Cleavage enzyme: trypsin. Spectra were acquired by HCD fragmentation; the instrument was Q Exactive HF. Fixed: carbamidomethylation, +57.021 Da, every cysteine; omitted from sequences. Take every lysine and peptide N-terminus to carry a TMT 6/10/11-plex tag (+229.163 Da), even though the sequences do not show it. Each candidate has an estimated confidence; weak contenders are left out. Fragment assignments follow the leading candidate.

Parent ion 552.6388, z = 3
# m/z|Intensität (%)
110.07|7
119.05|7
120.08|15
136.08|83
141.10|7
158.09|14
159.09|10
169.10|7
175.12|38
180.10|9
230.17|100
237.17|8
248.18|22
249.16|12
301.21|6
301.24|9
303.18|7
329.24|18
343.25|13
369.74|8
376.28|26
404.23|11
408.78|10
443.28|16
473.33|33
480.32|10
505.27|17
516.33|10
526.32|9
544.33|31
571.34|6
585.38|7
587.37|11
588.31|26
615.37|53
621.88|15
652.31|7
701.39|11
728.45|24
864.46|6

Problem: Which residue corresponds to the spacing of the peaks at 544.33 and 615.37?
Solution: The residue matching the gap of 71.04 is alanine (A), residue mass 71.04.

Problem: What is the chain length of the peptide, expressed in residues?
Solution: Residues: 13.

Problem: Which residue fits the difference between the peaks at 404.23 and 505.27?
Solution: Difference 101.04, in line with threonine (T) (residue mass 101.05).

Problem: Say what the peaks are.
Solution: 175.12 = y1, 303.18 = y3, 404.23 = y4, 505.27 = y5, 652.31 = y6, 329.24 = b1, 443.28 = b2, 544.33 = b3, 615.37 = b4, 728.45 = b5, 158.09 = y1-NH3, 588.31 = y6-CH4SO, 701.39 = y7-CH4SO, 864.46 = y8-CH4SO, 526.32 = b3-H2O, 301.24 = a1, 516.33 = a3, 587.37 = a4, 136.08 = immonium Y, 230.17 = intact tag

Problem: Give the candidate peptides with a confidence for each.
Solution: VNTAIYLM(+15.99)TTGAR [very high]

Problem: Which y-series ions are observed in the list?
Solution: y1, y3, y4, y5 and y6.

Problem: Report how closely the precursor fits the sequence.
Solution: That is an error of +1.8 ppm, since the calculated m/z is 552.6378.

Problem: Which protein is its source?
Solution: Small ribosomal subunit protein uS7 domain-containing protein (EMIHUDRAFT_446237, R1DGQ1), residues 138 to 150 (shared; other genes: 1).